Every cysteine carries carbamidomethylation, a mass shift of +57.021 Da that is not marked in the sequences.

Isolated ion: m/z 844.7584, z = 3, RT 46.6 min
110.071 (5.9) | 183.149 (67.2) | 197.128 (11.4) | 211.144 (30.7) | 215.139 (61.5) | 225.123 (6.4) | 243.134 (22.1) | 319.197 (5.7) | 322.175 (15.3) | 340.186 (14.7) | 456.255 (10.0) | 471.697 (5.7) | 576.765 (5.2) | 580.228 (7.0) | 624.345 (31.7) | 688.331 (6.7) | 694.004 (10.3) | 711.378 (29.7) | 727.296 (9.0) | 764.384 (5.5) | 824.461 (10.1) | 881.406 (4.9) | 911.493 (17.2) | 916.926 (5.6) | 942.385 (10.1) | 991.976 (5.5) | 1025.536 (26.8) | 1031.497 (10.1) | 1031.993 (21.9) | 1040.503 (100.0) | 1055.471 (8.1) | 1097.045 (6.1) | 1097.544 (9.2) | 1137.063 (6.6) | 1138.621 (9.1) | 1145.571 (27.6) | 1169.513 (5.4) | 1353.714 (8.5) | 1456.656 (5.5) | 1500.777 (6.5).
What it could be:
- ELPLPNACHFSQINSLSPAHATK (high)
Chemical formula: C111H174N32O34S | Calculated monoisotopic mass: 2531.2591 Da | Mass error: -2.3 ppm | Matched intensity: 87% | Observed mass: 2531.253 Da | Order taken from the database: E1-L2, N6-H9, S11-Q12, P18-A19, A21-K23
Annotated peaks:
mz,ion
319.197,y3 +ATK
456.255,y4 +H
624.345,y6 +PA
711.378,y7 +S
824.461,y8 +L
911.493,y9 +S
1025.536,y10 +N
1138.621,y11 +I
1353.714,y13 +SQ
1500.777,y14 +F
991.976,y18(2+)
1040.503,y19(2+) +P
1097.045,y20(2+) +L
1145.571,y21(2+) +P
243.134,b2 +EL
340.186,b3 +P
1031.497,y19-18(2+)
1031.993,y19-17(2+)
1137.063,y21-17(2+)
225.123,b2-18
322.175,b3-18
215.139,a2
183.149,int. LP-28
211.144,int. LP
580.228,int. PNACH
727.296,int. PNACHF
110.071,H immonium
1097.544,y20(2+) 13C

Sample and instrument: Conditions of this sample: organism: Brassica napus; material: rapeseed protein isolate; extract: alkaline extraction, acid precipitation, soluble at pH 7.2, ultrafiltration 3 kDa. Protease for the digest: trypsin. The fragmentation method was HCD, and the measurements were made on Orbitrap Exploris 480.